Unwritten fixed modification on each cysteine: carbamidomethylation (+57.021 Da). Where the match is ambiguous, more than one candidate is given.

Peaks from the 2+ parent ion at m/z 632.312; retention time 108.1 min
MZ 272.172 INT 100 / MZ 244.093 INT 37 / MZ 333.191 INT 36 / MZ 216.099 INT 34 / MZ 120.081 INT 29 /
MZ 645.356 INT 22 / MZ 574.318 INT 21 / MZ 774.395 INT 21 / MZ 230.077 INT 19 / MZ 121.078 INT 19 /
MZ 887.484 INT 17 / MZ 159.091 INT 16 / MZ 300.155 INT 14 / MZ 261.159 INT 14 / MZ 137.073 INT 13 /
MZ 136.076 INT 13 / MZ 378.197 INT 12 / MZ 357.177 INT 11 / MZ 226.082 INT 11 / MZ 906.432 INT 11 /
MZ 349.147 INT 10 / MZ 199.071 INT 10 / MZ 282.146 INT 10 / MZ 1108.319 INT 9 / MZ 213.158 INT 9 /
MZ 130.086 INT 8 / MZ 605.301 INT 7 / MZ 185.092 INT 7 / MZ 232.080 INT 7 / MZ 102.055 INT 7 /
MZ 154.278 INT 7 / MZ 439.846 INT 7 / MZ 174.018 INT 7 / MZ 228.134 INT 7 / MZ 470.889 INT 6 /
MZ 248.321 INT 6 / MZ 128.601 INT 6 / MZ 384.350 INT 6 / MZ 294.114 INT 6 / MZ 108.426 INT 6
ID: GGDFLEAPVSGSK
Certainty: 90%
Competing matches: none close
Modified residues: none; Molecular formula: C55H86N14O20; Monoisotopic mass: 1262.6143 Da; Explained intensity: 25%; Bonds covered: 6 of 12; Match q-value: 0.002; Measured neutral mass: 1262.609 Da; Order taken from the database: G1-D3, P8-V9, S10-K13
Fragment annotation: imm E 102.06, imm F 120.08, y(1)-NH3 130.09, b(3) 230.08, y(4) 378.20, y(6) 574.32, y(7) 645.36, y(8) 774.40, y(9) 887.48

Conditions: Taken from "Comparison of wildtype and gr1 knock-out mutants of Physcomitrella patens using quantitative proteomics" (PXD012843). The material is from Physcomitrium patens. Experimental condition: material: protonema; treatment: high light; time: 1 h; mixed genotypes: wild type background (plastid roGFP2 sensor line) and gr1 knockout. The digest was prepared with trypsin. Instrument used: Q Exactive. Fragmentation used: HCD.